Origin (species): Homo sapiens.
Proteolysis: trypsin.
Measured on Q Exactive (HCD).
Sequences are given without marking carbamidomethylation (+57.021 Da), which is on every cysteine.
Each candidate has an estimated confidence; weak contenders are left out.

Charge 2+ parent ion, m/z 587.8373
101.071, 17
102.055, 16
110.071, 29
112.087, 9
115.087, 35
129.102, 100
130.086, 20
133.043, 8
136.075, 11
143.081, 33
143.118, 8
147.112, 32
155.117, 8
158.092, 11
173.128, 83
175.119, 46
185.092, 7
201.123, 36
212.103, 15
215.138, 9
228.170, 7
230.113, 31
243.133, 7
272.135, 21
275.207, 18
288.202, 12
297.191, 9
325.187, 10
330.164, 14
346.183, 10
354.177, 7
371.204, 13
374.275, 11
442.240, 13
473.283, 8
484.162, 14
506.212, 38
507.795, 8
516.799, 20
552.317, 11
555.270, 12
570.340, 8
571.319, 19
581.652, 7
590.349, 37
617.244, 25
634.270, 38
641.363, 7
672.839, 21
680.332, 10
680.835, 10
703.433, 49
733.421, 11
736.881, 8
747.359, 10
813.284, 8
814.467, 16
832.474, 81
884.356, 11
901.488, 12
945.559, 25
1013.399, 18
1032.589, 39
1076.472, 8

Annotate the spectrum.
ion	m/z
y_1 +K	147.112
y_2 +K	275.207
y_3 +V	374.275
y_5 +SE	590.349
y_6 +L	703.433
y_7 +E	832.474
y_8 +L	945.559
y_8(2+)	473.283
y_9 +S	1032.589
y_9(2+)	516.799
y_10(2+) +A	552.317
b_2 +AA	143.081
b_3 +S	230.113
y_1-H2O	129.102
y_1-NH3	130.086
y_7-H2O	814.467
y_9-H2O(2+)	507.795
b_3-H2O	212.103
b_4-H2O	325.187
a_2	115.087
int SLE	330.164
Imm-E	102.055

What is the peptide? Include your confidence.
1. AASLELSEVKK (almost certain, 99%)